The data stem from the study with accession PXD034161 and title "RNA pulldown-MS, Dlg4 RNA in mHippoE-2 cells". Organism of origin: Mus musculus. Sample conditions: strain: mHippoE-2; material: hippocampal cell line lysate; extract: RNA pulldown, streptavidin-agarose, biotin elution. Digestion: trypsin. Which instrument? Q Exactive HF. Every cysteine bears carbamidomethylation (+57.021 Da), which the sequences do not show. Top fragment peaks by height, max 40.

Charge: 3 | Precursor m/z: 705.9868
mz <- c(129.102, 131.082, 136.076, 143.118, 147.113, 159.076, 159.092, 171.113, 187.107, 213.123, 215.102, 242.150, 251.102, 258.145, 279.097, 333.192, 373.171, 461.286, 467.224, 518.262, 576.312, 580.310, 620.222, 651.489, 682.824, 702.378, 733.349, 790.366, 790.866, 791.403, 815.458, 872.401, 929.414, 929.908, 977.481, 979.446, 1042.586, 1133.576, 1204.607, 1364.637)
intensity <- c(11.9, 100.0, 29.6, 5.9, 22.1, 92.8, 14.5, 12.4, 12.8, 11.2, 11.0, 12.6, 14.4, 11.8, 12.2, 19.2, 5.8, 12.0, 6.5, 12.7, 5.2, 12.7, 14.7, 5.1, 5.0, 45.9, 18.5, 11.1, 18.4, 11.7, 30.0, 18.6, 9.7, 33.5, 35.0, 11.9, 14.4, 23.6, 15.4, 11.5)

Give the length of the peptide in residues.
A total of 18 residues.

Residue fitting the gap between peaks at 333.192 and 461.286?
Gap: 128.094 | Match: lysine (K) | Residue mass: 128.095

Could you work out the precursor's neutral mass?
2114.939 Da, the result of (m/z minus 1.00728) times 3.

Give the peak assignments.
147.113: y1 +K, 333.192: y2 +W, 461.286: y3 +K, 576.312: y4 +D, 791.403: y6 +SQ, 977.481: y7 +W, 1133.576: y9 +GV, 1204.607: y10 +A, 1364.637: y11 +C, 682.824: y11^2, 733.349: y12^2 +T, 790.866: y13^2 +N(deam), 872.401: y14^2 +Y, 929.908: y15^2 +D, 979.446: y16^2 +V, 159.076: b2 +SA, 258.145: b3 +V, 373.171: b4 +D, 129.102: y1-18, 131.082: a2, 143.118: int. AV-28, 171.113: int. AV, 187.107: int. VD-28, 215.102: int. VD, 251.102: int. DY-28, 279.097: int. DY, 136.076: Imm-Y, 159.092: Imm-W

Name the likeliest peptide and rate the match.
SAVDYN(deam)TCAGVWSQDKWK - high

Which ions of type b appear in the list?
b2, b3 and b4.

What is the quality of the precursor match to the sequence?
Error +0.9 ppm vs. calculated m/z 705.9862.

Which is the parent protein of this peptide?
YTH domain-containing family protein 2 (Ythdf2, Q91YT7), residues 475 to 492.